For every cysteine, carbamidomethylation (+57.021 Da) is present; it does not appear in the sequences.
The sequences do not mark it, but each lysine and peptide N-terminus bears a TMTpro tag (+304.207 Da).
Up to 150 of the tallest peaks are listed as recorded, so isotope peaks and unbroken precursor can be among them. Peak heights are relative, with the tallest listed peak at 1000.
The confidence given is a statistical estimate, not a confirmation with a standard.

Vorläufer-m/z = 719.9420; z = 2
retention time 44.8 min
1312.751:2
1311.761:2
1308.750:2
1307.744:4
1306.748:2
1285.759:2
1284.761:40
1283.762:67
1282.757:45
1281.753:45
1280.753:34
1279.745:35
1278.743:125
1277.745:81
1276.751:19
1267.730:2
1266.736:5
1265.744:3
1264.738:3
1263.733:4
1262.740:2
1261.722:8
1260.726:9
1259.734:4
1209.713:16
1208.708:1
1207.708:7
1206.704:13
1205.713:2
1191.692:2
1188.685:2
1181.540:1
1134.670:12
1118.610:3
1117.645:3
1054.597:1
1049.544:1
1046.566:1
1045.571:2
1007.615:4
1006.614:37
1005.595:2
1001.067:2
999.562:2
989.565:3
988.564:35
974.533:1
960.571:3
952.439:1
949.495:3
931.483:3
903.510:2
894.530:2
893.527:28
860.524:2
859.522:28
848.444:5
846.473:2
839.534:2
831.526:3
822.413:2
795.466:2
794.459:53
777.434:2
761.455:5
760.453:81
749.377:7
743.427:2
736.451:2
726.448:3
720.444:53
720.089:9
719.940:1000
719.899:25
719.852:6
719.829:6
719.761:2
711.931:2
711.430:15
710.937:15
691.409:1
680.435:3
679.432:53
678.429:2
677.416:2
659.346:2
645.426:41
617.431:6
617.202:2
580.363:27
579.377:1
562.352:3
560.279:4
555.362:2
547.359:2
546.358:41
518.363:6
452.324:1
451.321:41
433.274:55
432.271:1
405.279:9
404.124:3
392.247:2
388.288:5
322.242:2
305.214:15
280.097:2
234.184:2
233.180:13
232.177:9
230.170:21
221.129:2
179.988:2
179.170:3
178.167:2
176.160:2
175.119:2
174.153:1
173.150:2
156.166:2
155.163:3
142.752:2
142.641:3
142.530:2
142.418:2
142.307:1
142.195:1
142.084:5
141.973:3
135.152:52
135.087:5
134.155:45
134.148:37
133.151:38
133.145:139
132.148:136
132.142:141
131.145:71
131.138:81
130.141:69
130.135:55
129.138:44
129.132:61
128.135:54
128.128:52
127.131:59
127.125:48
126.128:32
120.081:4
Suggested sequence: QLVDVEK [very strong]
Cleavages seen: 6 of 6; Observed mass: 1437.869 Da; Order not fixed by the main ion series: none
Peak assignments: reporter ion at 126.13 | reporter ion at 127.13 | reporter ion at 127.13 | reporter ion at 128.13 | reporter ion at 128.14 | reporter ion at 129.13 | reporter ion at 129.14 | reporter ion at 130.14 | reporter ion at 130.14 | reporter ion at 131.14 | reporter ion at 131.15 | reporter ion at 132.14 | reporter ion at 132.15 | reporter ion at 133.15 | reporter ion at 133.15 | reporter ion at 134.15 | reporter ion at 134.16 | reporter ion at 135.15 | intact tag at 305.21 | a1+ at 405.28 | b1+ at 433.27 | y1+ at 451.32 | y1+ iso1 at 452.32 | a2+ at 518.36 | b2+ at 546.36 | b2+ iso1 at 547.36 | y2-H2O+ at 562.35 | y2+ at 580.36 | a3+ at 617.43 | b3+ at 645.43 | y3+ at 679.43 | y3+ iso1 at 680.44 | prec-H2O++ at 710.94 | prec-NH3++ at 711.43 | prec-NH3++ iso1 at 711.93 | prec++ at 719.94 | prec++ iso1 at 720.44 | b4-NH3+ at 743.43 | b4+ at 760.45 | b4+ iso1 at 761.46 | y4-NH3+ at 777.43 | y4+ at 794.46 | y4+ iso1 at 795.47 | a5+ at 831.53 | b5+ at 859.52 | b5+ iso1 at 860.52 | y5+ at 893.53 | y5+ iso1 at 894.53 | a6+ at 960.57 | b6+ at 988.56 | b6+ iso1 at 989.57 | y6+ at 1006.61 | y6+ iso1 at 1007.62

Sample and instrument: Sample: Mus musculus. Recorded for this sample: extract: streptavidin-enriched biotinylated proteins; fraction: fraction 5. Proteins were cut into peptides with trypsin. Frag. method: HCD.